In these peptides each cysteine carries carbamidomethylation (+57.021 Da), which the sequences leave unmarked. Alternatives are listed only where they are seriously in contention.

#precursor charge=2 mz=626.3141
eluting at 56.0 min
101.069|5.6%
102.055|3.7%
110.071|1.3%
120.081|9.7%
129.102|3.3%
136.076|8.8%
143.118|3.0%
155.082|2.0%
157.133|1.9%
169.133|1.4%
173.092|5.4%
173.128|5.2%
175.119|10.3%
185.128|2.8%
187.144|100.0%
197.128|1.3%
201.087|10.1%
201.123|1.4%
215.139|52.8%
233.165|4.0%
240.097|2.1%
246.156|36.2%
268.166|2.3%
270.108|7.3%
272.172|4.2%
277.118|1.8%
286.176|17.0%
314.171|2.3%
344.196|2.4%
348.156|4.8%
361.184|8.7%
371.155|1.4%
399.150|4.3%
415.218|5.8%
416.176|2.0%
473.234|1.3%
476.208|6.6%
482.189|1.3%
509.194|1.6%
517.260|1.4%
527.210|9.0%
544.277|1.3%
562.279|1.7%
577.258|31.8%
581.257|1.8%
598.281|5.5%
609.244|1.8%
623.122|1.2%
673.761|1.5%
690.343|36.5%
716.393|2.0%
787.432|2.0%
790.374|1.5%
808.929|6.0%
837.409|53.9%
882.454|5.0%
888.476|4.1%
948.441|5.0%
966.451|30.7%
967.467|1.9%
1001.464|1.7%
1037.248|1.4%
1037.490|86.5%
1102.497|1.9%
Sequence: TLAEFLTDDAR
Conf.: secure
Alternative assignments: none found
Modified residues: none
Bonds covered: 9 of 10
Protein's organism: Sordaria macrospora
Precursor neutral mass: 1250.614 Da
Residues whose order the peaks leave open: T1-L2
Peak annotations: 102.055 is imm E, 120.081 is imm F, 157.133 is internal LA-28, 173.092 is internal AE-28, 175.119 is y_1, 185.128 is internal LA, 187.144 is a_2, 197.128 is b_2-18, 201.087 is internal AE, 215.139 is b_2, 246.156 is y_2, 268.166 is b_3-18, 277.118 is internal EF, 286.176 is b_3, 314.171 is internal LAE, 348.156 is internal AEF, 361.184 is y_3, 415.218 is b_4, 476.208 is y_4, 544.277 is b_5-18, 577.258 is y_5, 690.343 is y_6, 837.409 is y_7, 948.441 is y_8-18, 966.451 is y_8, 1037.490 is y_9

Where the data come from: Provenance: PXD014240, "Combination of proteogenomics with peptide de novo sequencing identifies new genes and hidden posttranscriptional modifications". The origin of the sample is Sordaria macrospora. Sample conditions: strain: R19027 (wild type); genotype: wild type; genome: PRJNA391581; material: mycelium; time: 7 days; medium: BMM liquid medium; method: trypsin digestion, pH 8. Digested with trypsin.